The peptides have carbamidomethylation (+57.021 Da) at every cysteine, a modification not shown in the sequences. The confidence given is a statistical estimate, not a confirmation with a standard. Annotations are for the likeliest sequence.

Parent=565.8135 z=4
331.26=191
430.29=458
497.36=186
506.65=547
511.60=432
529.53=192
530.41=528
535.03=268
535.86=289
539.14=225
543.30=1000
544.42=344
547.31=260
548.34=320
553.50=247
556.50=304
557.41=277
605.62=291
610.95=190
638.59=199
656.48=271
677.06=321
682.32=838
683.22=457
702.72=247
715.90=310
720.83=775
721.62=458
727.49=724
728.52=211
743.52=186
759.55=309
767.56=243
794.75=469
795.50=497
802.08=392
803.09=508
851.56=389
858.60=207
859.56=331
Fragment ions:
331.26,y3 +ALK
430.29,y4 +V
543.30,y5 +L
656.48,y6 +L
727.49,y7 +A
702.72,b12²⁺
767.56,b13²⁺ +E
803.09,b14²⁺ +A
535.86,b14³⁺
859.56,b15²⁺ +L
544.42,y5 M+1
728.52,y7 M+1
Proposed peptide: VDFDSDKLKENLEALLVALK
ID confidence: probable, 90%
Modifications: none
Theoretical neutral mass: 2259.2362 Da
Precursor mass error: -5.0 ppm
Explained intensity: 32%
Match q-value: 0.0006
Neutral mass: 2259.225 Da
Residues the ladder does not order: V1-L12, A18-K20

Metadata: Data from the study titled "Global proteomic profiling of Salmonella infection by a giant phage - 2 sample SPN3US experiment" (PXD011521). enzyme=trypsin. Spectra were acquired on LTQ Orbitrap Velos. MS2 resolution: low (0.5 m/z tolerance).